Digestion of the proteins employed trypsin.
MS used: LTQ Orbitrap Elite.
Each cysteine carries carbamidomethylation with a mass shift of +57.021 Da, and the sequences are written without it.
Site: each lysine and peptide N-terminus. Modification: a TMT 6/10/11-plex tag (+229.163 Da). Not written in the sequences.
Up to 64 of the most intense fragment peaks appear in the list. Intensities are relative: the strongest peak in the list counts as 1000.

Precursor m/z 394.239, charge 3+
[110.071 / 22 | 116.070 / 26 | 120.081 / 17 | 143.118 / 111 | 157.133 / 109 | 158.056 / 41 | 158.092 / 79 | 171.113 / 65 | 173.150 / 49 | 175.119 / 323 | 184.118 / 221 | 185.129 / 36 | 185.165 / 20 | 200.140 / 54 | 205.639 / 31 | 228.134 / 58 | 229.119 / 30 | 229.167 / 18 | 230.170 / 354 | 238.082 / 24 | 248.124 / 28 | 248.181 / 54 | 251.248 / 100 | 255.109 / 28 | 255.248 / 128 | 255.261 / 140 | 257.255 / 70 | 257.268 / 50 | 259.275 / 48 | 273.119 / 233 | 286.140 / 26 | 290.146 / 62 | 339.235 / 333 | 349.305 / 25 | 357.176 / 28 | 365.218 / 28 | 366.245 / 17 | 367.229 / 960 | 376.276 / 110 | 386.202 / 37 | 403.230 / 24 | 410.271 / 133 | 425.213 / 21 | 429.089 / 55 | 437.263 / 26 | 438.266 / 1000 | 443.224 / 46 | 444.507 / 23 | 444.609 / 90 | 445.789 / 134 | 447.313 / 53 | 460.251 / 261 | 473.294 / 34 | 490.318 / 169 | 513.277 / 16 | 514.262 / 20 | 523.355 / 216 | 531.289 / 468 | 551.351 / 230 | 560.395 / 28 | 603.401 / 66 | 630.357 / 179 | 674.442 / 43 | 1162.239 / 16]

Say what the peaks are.
175.119 y1 +R
290.146 y2 +D
403.230 y3 +I
460.251 y4 +G
531.289 y5 +A
630.357 y6 +V
367.229 b1 +H
184.118 b1^2
438.266 b2 +A
551.351 b3 +L
158.092 y1-NH3
273.119 y2-NH3
386.202 y3-NH3
443.224 y4-NH3
513.277 y5-H2O
514.262 y5-NH3
339.235 a1
410.271 a2
523.355 a3
143.118 int VA-CO
157.133 int AL-CO
171.113 int VA
185.129 int AL
228.134 int VAG
229.119 int ID
286.140 int GID
357.176 int AGID
110.071 imm H
230.170 tag ion

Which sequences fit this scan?
HALVAGIDR (near certain)

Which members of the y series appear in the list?
y1, y2, y3, y4, y5 and y6.

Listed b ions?
b1, b2 and b3.